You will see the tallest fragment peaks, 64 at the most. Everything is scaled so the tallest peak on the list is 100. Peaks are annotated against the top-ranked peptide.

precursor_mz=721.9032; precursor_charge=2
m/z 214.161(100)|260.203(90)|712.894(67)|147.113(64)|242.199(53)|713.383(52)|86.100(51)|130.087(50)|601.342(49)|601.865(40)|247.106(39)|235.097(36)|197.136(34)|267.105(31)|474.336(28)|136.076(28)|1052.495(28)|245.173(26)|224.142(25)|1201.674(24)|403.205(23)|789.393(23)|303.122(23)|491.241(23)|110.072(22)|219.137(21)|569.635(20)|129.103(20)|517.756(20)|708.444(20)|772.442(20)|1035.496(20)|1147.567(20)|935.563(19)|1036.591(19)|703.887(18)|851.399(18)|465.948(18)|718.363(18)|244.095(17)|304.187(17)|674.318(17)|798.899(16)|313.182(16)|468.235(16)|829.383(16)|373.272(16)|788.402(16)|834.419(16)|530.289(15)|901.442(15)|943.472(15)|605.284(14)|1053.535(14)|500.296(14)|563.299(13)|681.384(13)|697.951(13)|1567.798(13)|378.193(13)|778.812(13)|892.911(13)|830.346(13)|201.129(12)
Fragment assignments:
ion	m/z
y1	147.11
y2	260.20
y3	373.27
y4	474.34
y6	708.44
y8	935.56
y10	1201.67
y10^2	601.34
y1-18	129.10
y1-17	130.09
b2-18	224.14
b4-17	491.24
b5-17	605.28
b6-17	718.36
b7-18	788.40
b7-17	789.39
b9-18	1052.50
b9-17	1053.54
a2	214.16
precursor-18^2	712.89
precursor-17^2	713.38
internal EN	244.10
immonium L/I	86.10
immonium H	110.07
immonium Y	136.08
Candidate sequences: {"QIHENLAYTLLK": 0.99}
Modifications: none
Intensity explained: 53%
Cleavages seen: 7 of 11
Protein match: Succinate--CoA ligase [ADP-forming] subunit beta, mitochondrial (LOC551958, A0A7M7R874)
Position in protein: 36-47
Protein's organism: Apis mellifera
Measured neutral mass: 1441.792 Da
Peptide ends: one end was not made by the enzyme
Order not fixed by the main ion series: Q1-I2, H3-E4, N5-L6, A7-Y8

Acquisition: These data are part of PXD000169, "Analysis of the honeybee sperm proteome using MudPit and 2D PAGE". Sample organism: Apis mellifera. Proteins were cut into peptides with trypsin.